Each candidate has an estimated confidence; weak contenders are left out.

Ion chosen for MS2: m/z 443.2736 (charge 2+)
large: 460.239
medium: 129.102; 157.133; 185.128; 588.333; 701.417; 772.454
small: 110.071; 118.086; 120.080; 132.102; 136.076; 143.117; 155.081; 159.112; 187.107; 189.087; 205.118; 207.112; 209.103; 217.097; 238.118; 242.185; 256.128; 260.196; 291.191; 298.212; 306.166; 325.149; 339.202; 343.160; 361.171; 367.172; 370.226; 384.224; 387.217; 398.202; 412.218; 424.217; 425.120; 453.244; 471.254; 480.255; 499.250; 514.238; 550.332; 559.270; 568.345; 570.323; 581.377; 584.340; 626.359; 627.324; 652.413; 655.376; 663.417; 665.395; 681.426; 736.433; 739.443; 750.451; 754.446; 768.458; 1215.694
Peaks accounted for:
118.086 → y1+
155.081 → internal PG
157.133 → a2+
185.128 → b2+
187.107 → y2-H2O+
189.087 → internal TS
205.118 → y2+
238.118 → internal PGT-H2O
242.185 → internal IK
256.128 → internal PGT
298.212 → b3+
306.166 → y3+
343.160 → internal PGTS
384.224 → internal KPGT
460.239 → y5+
570.323 → y6-H2O+
588.333 → y6+
663.417 → b7-H2O+
681.426 → b7+
701.417 → y7+
750.451 → b8-H2O+
754.446 → y8-H2O+
768.458 → b8+
772.454 → y8+
Likeliest peptide: LAIKPGTSV
Reliability: 99%
Bond coverage: 7 of 8 | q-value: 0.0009 | Neutral mass: 884.533 Da

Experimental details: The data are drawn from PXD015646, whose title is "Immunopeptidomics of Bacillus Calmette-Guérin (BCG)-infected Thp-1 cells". Experimental condition: organism: Homo sapiens infected with Mycobacterium bovis BCG; strain: THP-1; material: macrophage-like cells (PMA-differentiated); treatment: infection with BCG-GFP; extract: HLA class I-bound peptides (W6/32 immunoprecipitation); fraction: pooled even HPLC fractions. Take into account that no protease digestion was applied to these peptides. What were the spectra measured on? Orbitrap Fusion Lumos.